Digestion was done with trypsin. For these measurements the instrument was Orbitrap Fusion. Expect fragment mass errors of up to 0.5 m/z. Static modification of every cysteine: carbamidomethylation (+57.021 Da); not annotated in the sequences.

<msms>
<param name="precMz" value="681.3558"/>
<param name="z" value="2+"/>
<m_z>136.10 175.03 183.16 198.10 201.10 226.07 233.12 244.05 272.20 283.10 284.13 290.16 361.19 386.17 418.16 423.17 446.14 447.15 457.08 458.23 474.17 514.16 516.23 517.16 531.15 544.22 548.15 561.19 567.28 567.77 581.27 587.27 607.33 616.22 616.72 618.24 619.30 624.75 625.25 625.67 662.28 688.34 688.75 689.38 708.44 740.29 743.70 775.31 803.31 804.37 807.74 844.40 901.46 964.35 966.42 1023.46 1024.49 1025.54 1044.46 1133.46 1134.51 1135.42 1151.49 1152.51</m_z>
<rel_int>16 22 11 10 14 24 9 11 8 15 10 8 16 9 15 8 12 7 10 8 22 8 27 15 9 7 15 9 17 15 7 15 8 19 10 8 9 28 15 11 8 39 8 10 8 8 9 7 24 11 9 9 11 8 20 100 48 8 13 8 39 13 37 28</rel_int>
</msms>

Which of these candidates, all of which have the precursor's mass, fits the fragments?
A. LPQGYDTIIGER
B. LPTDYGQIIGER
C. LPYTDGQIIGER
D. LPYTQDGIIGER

Select A (LPQGYDTIIGER).

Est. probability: 0.99
What each peak is: 175.03 [y1]; 361.19 [y3]; 474.17 [y4]; 587.27 [y5]; 688.34 [y6]; 803.31 [y7]; 966.42 [y8]; 1023.46 [y9]; 1151.49 [y10]; 624.75 [y11^2]; 775.31 [b7]; 1133.46 [y10-H2O]; 1134.51 [y10-NH3]; 183.16 [a2]; 531.15 [a5]; 136.10 [Y immonium]; 804.37 [y7+i]; 1024.49 [y9+i]; 1135.42 [y10-NH3+i]; 1152.51 [y10+i]